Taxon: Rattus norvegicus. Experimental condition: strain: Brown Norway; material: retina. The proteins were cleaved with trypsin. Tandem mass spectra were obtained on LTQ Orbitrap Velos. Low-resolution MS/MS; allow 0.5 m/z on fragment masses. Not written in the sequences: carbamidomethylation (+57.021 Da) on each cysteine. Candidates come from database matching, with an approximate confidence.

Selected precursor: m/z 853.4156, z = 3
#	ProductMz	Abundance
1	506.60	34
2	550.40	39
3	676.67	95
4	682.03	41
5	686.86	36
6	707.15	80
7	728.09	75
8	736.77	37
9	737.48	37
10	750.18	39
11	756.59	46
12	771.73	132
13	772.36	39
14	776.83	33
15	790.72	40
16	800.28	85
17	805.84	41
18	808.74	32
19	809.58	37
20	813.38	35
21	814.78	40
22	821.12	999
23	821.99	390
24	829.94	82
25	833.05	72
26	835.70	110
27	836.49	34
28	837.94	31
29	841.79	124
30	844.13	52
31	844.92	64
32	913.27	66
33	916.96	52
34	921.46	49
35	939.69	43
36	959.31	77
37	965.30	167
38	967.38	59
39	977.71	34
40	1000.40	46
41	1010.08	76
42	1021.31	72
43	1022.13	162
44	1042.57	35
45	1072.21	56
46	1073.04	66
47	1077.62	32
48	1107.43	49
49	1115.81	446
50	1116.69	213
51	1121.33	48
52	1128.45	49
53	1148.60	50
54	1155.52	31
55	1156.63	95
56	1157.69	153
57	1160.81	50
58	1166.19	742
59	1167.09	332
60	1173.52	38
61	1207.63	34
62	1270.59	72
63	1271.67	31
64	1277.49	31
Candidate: VQTSTLSQQLAEMEAERDHAASR
Reliability: 99%
Modifications: none
Calculated mass: 2557.2191 Da
Bonds covered: 6 of 22
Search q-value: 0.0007
Protein: Ciliary rootlet coiled-coil, rootletin (Crocc, A0A8I5ZN13)
Measured neutral mass: 2557.225 Da
Residues the ladder does not order: V1-Q2, T5-L6, Q8-A11, E12-R23
Ions assigned: 800.28: b_15-H2O++; 921.46: y_16++; 965.30: y_17++; 1072.21: y_19++; 1115.81: y_20++; 1157.69: b_11; 1166.19: y_21++